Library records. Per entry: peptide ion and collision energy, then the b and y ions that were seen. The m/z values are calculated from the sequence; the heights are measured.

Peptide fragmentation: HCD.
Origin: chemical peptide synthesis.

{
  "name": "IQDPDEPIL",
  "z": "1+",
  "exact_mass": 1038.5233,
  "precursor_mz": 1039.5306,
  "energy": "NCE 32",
  "mz_values": [242.15,245.19,342.24,357.18,454.23,471.28,569.26,683.36,698.30,795.35,798.39,908.44],
  "intensity_values": [22,14,100,42,6,7,10,41,76,8,11,9],
  "ion": ["b2","y2","y3","b3","b4","y4","b5","y6","b6","b7","y7","b8"]
}

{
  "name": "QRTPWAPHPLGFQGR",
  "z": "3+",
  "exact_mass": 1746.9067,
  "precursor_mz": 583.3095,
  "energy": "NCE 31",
  "mz_values": [175.12,232.14,285.17,335.18,339.19,360.20,370.70,386.21,387.72,419.22,456.25,487.75,504.77,507.27,536.28,540.29,564.29,592.82,621.33,669.35,677.37,681.86,732.38,740.38,758.89,774.43,787.40,810.43,837.44,911.48,974.50,1008.54],
  "intensity_values": [7,2,2,2,1,1,10,2,26,15,5,24,7,3,2,1,28,2,2,8,14,2,3,55,1,100,2,1,3,5,15,4],
  "ion": ["y1","y2","b2","b5 2+","y6 2+","y3","b6 2+","b3","y7 2+","b7 2+","y8 2+","b8 2+","y9 2+","y4","b9 2+","y10 2+","y5","b10 2+","b11 2+","b5","y6","y12 2+","y13 2+","b6","b13 2+","y7","b14 2+","y14 2+","b7","y8","b8","y9"]
}

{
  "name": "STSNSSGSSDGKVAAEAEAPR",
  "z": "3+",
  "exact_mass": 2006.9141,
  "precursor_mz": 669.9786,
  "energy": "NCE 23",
  "mz_values": [175.12,189.09,272.17,276.12,343.21,372.19,390.16,407.71,457.24,472.25,477.19,543.29,549.80,564.23,597.77,633.28,650.83,668.80,672.33,694.34,722.85,733.32,743.37,766.37,768.84,809.89,814.41,866.91,910.42,913.47,1387.68],
  "intensity_values": [5,33,9,7,18,6,7,6,5,26,12,35,18,10,18,28,14,12,40,20,79,23,42,100,13,28,34,74,77,14,5],
  "ion": ["y1","b2","y2","b3","y3","y7 2+","b4","y8 2+","y9 2+","y4","b5","y5","y11 2+","b6","b13 2+","b14 2+","y13 2+","b15 2+","y6","y14 2+","y15 2+","b16 2+","y7","y16 2+","b17 2+","y17 2+","y8","y18 2+","y19 2+","y9","y14"]
}

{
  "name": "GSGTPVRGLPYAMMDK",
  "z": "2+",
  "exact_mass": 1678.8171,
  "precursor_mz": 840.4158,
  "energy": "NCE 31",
  "mz_values": [147.11,262.14,393.18,524.22,543.29,578.81,595.26,689.35,739.88,825.46,855.37,1085.57,1156.61,1287.65,1377.70,1418.69,1533.72],
  "intensity_values": [86,72,61,58,13,60,29,33,11,77,56,43,100,64,10,31,73],
  "ion": ["y1","y2","y3","y4","b11 2+","b12 2+","y5","y12 2+","y13 2+","b9","y7","b11","b12","b13","y12","b14","b15"]
}

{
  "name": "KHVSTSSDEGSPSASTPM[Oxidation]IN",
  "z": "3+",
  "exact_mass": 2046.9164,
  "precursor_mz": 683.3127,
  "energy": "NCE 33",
  "mz_values": [133.06,246.14,266.16,320.67,365.23,393.18,421.70,452.26,486.23,490.23,514.74,553.31,558.25,591.28,606.78,640.34,650.29,678.31,685.81,727.37,729.33,749.35,779.85,828.38,842.40,901.90,933.43,958.44,971.44,1028.46,1115.50,1299.58],
  "intensity_values": [100,44,10,1,20,5,14,6,11,54,15,6,24,5,4,4,10,2,12,4,7,3,11,2,12,8,6,1,7,9,33,1],
  "ion": ["y1","y2","b2","b6 2+","b3","y3","b8 2+","b4","b9 2+","y4","b10 2+","b5","b11 2+","y5","b12 2+","b6","b13 2+","y6","b14 2+","b7","b15 2+","y7","b16 2+","b17 2+","b8","b18 2+","y9","b19 2+","b9","b10","b11","b13"]
}

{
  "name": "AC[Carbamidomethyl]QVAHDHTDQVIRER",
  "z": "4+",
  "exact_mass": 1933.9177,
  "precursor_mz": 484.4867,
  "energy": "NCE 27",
  "mz_values": [175.12,232.08,287.18,334.15,360.13,385.21,391.67,400.74,423.55,458.25,459.20,460.20,469.24,492.91,508.78,525.94,530.24,568.23,568.62,573.35,577.31,587.61,621.97,632.26,634.82,703.35,738.87,788.40,800.47],
  "intensity_values": [5,38,1,1,6,6,1,22,5,5,4,2,26,45,12,70,1,3,100,2,27,1,65,1,19,13,26,8,1],
  "ion": ["y1","b2","y4 2+","b6 2+","b3","y9 3+","b7 2+","y6 2+","y10 3+","y7 2+","b4","b8 2+","y11 3+","y12 3+","y8 2+","y13 3+","b5","b10 2+","y14 3+","y4","y9 2+","b15 3+","y15 3+","b11 2+","y10 2+","y11 2+","y12 2+","y13 2+","y6"]
}